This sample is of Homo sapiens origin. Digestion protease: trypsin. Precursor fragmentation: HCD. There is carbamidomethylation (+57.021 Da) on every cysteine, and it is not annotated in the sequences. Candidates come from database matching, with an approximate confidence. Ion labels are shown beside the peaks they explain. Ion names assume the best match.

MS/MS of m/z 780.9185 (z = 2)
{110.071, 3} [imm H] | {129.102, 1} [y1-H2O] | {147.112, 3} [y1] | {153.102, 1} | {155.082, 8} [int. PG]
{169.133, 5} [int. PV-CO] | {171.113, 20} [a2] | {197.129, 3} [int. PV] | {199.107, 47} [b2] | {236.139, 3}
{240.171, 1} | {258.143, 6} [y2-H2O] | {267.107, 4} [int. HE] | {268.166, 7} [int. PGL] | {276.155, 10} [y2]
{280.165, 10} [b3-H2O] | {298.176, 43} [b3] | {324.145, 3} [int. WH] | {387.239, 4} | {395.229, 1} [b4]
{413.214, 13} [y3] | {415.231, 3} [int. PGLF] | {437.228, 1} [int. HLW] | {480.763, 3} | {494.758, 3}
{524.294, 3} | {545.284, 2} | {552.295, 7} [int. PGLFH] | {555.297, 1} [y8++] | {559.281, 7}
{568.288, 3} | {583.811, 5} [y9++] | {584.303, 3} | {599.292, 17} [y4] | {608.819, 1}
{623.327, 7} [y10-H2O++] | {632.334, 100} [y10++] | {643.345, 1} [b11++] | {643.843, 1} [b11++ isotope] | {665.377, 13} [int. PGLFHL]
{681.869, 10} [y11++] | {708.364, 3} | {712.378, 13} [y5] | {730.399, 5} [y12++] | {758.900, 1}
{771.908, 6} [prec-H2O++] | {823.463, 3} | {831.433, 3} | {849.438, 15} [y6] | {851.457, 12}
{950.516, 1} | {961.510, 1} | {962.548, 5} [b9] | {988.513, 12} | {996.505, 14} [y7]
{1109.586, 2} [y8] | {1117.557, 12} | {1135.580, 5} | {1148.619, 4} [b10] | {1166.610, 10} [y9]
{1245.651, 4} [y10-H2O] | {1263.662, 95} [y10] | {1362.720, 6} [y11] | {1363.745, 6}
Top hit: TPVPGLFHLWHEK [almost certain]
Modifications: none
Molecular formula: C76H109N19O17
Monoisotopic mass: 1559.8249 Da
Intensity explained: 85%
Backbone bonds with an ion: 12 of 12
Precursor neutral mass: 1559.822 Da